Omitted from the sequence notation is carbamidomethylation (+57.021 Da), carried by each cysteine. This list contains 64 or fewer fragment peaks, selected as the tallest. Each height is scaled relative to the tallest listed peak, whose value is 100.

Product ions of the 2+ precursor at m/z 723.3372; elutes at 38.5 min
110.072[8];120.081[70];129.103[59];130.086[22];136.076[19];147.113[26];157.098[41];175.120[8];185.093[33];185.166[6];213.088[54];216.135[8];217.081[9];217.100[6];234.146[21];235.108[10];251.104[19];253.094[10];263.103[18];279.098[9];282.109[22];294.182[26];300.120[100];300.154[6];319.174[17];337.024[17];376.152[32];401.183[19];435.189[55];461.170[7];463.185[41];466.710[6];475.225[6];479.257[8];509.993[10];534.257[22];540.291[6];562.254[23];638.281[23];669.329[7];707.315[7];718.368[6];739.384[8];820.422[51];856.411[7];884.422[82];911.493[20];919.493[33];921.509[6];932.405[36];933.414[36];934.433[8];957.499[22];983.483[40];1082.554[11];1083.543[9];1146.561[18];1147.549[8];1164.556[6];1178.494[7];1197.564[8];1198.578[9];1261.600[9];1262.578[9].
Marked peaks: y1 +K 147.113, y2 +F 294.182, y4 +M(+15.99)V 540.291, y5 +E 669.329, y7 +SQ 884.422, y8 +V 983.483, y9 +Y 1146.561, b2 +SP 185.093, b3 +D 300.120, b4 +Y 463.185, b5 +V 562.254, y1-H2O 129.103, y1-NH3 130.086, y7-CH4SO 820.422, y8-CH4SO 919.493, y9-CH4SO 1082.554, b3-H2O 282.109, a2 157.098, a4 435.189, a5 534.257, internal-PD 213.088, internal-DY-CO 251.104, internal-DY 279.098, internal-PDY 376.152, Imm-F 120.081, Imm-Y 136.076
Top candidate: SPDYVSQEM(+15.99)VFK
Certainty: secure, 99%
Modifications: oxidation on M9 | Molecular formula: C64H96N14O22S | Calculated mass: 1444.6544 Da | Mass error: +3.7 ppm | Explained intensity: 67% | Bond coverage: 8 of 11 | From protein: Kinesin-like protein KIF16B (KIF16B, Q96L93) | Species: Homo sapiens

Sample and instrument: This sample is of Homo sapiens origin. The protease used was trypsin. Fragmentation: HCD.